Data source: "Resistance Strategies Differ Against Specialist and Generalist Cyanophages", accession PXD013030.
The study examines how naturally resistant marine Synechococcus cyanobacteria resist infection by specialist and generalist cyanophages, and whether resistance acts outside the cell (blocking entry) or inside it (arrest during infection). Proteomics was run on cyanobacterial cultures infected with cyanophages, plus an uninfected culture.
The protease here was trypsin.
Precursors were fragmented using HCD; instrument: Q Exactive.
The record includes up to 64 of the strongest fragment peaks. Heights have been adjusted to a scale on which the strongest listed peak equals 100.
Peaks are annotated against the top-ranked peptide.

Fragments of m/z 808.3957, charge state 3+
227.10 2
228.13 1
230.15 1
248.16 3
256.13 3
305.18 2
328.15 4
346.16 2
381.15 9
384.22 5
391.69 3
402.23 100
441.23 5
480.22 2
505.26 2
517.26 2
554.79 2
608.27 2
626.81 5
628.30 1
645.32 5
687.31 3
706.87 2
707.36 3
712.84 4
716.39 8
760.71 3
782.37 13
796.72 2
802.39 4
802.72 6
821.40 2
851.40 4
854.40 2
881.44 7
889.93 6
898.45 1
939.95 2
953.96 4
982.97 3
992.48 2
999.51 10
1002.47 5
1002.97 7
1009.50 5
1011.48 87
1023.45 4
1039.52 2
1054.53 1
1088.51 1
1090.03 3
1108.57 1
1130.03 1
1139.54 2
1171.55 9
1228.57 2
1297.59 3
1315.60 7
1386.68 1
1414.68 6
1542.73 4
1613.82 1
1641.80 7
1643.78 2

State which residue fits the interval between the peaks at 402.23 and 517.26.
The difference is 115.03, which corresponds to aspartate (D), residue mass 115.03.

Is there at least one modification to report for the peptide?
Yes, it is modified: acetylation on the N-terminus.

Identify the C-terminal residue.
Residue: lysine (K).

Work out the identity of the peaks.
248.16	y2
305.18	y3
402.23	y4
517.26	y5
645.32	y6
782.37	y7
391.69	y7²⁺
881.44	y8
441.23	y8²⁺
1009.50	y9
505.26	y9²⁺
1108.57	y10
554.79	y10²⁺
626.81	y12²⁺
712.84	y14²⁺
854.40	y17²⁺
982.97	y19²⁺
1039.52	y20²⁺
1090.03	y21²⁺
760.71	y22³⁺
346.16	b3
716.39	b6
999.51	b9
1171.55	b11
1228.57	b12
1315.60	b13
1414.68	b14
1542.73	b15
1641.80	b16
821.40	b16²⁺
889.93	b17²⁺
953.96	b18²⁺
1011.48	b19²⁺
1088.51	b21²⁺
230.15	y2-H2O
384.22	y4-H2O
992.48	y9-NH3
227.10	b2-H2O
328.15	b3-H2O
1297.59	b13-H2O
1002.47	b19-H2O²⁺
1002.97	b19-NH3²⁺
1130.03	b22-H2O²⁺
1386.68	a14
802.39	precursor-H2O³⁺
802.72	precursor-NH3³⁺
228.13	internal-VQ
256.13	internal-PGT
381.15	internal-HQD
480.22	internal-VHQD

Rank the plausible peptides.
1. (+42.01)-TTTLTRPADGDGSVQVHQDPGTK | confident, 99%